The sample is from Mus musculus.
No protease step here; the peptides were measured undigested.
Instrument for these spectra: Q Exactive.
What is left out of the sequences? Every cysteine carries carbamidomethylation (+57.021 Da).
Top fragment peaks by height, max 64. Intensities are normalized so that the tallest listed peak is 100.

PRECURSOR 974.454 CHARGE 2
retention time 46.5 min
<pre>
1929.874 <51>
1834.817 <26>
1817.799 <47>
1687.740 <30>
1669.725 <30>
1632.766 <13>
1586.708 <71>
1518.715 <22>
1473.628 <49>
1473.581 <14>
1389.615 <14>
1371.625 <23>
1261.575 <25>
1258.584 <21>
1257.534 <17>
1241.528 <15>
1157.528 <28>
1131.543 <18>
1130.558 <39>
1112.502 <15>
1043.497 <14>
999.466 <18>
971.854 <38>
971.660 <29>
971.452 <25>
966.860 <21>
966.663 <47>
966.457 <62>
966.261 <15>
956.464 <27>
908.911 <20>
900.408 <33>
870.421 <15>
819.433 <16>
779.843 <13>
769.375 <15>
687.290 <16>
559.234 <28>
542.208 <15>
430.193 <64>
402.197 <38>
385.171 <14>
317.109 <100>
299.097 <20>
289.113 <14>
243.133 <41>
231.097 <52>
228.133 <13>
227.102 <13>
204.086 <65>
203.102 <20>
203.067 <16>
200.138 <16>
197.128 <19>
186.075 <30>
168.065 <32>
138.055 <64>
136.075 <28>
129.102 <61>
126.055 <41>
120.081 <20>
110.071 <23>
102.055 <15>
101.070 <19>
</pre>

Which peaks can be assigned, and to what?
y7 at 819.433, y10 +SSH at 1130.558, y13 +EQM at 1518.715, b2 +DS at 203.067, b3 +N at 317.109, b4 +I at 430.193, b5 +E at 559.234, b6 +Q at 687.290, b11 at 1257.534, b13 +SE at 1473.628, b14 +I at 1586.708, b15 +T at 1687.740, b16 2+ +E at 908.911, y2-H2O at 243.133, b3-H2O at 299.097, b5-NH3 at 542.208, b15-H2O at 1669.725, b16-NH3 2+ at 900.408, a3 at 289.113, a4 at 402.197, Imm-Q at 101.070, Imm-E at 102.055, Imm-H at 110.071

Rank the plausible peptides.
DSNIEQMSSHKSEITEL, 99%

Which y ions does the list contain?
y7, y10 and y13.

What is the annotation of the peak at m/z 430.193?
m/z 430.193, ion b4, the first 4 residues (DSNI), charge 1+.

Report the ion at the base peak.
Identity of m/z 317.109: b3 - the first 3 residues (DSN), charge 1+.